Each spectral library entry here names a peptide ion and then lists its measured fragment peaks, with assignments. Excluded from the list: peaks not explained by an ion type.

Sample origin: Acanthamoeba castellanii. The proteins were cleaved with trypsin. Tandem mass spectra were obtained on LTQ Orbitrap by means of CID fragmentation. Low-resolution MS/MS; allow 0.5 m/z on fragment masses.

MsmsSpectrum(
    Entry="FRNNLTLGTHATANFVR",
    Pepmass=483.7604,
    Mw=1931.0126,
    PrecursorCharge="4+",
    peaks=[(323.31, 22, "b5²⁺"), (373.98, 30, "b6²⁺"), (396.45, 30, "y11³⁺"), (430.36, 41, "b7²⁺ or y12³⁺"), (532.44, 15, "b4"), (533.38, 5, "b4+i"), (535.39, 7, "y4"), (537.61, 33, "y10²⁺"), (594.04, 100, "y11²⁺"), (635.48, 10, "y12-H2O²⁺"), (644.64, 98, "y12²⁺"), (707.46, 5, "y6")]
)
Match confidence: 99%

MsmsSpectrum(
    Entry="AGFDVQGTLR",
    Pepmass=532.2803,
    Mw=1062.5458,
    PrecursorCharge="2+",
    peaks=[(276.14, 6, "b3"), (288.14, 8, "y2"), (373.08, 5, "b4-H2O"), (389.32, 6, "y3"), (391.19, 24, "b4"), (392.22, 4, "b4+i"), (446.30, 80, "y4"), (447.33, 13, "y4+i"), (462.32, 9, "a5"), (468.36, 57, "y8²⁺"), (490.31, 49, "b5"), (491.18, 2, "b5+i"), (523.21, 31, "parent-H2O²⁺"), (556.40, 5, "y5-H2O"), (574.35, 100, "y5"), (575.39, 22, "y5+i"), (600.29, 4, "b6-H2O"), (601.34, 5, "b6-NH3"), (618.29, 31, "b6"), (619.29, 15, "b6+i"), (673.52, 34, "y6"), (674.48, 10, "y6+i"), (758.36, 9, "b8-H2O"), (776.46, 5, "b8"), (788.46, 36, "y7"), (789.44, 12, "y7+i"), (889.55, 4, "b9"), (890.41, 2, "b9+i")]
)
Match confidence: 99%

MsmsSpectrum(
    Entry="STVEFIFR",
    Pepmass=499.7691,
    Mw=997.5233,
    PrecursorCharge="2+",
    peaks=[(161.07, 4, "a2"), (175.13, 2, "y1"), (189.16, 9, "b2"), (270.11, 19, "b3-H2O"), (288.17, 6, "b3"), (322.22, 28, "y2"), (405.69, 17, "y6²⁺"), (417.27, 21, "b4"), (435.31, 16, "y3"), (436.33, 4, "y3+i"), (490.90, 100, "parent-H2O²⁺"), (564.36, 15, "b5"), (582.46, 29, "y4"), (659.39, 6, "b6-H2O"), (677.38, 8, "b6"), (694.46, 3, "y5-NH3"), (711.42, 69, "y5"), (712.44, 23, "y5+i"), (810.58, 45, "y6"), (811.58, 23, "y6+i")]
)
Match confidence: 99%

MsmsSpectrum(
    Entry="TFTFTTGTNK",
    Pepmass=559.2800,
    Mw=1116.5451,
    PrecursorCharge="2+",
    peaks=[(221.15, 10, "a2"), (249.18, 10, "b2"), (350.27, 5, "b3"), (419.32, 4, "y4"), (426.39, 8, "y8-H2O²⁺"), (469.36, 2, "a4"), (520.41, 2, "y5"), (550.47, 100, "parent-H2O²⁺"), (621.52, 8, "y6"), (622.38, 1, "y6+i"), (768.46, 15, "y7"), (769.57, 3, "y7+i"), (869.56, 31, "y8"), (870.60, 10, "y8+i")]
)
Match confidence: 99%

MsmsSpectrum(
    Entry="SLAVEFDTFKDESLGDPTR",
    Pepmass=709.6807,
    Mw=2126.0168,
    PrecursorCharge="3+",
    peaks=[(329.75, 6, "y6²⁺"), (373.31, 22, "y3"), (482.37, 7, "b5-H2O"), (488.32, 14, "y4"), (545.28, 74, "y5"), (546.32, 8, "y5+i"), (559.38, 9, "y10²⁺"), (647.26, 4, "b6"), (658.39, 13, "y6"), (691.80, 7, "b12²⁺"), (726.65, 22, "b13-H2O²⁺"), (735.76, 20, "b13²⁺"), (745.44, 15, "y7"), (782.95, 17, "b14-H2O²⁺"), (792.22, 24, "b14²⁺"), (814.66, 15, "y14²⁺"), (820.63, 22, "b15²⁺"), (878.22, 12, "b16²⁺"), (879.12, 36, "y15²⁺"), (928.74, 25, "y16²⁺"), (964.19, 100, "y17²⁺")]
)
Match confidence: 99%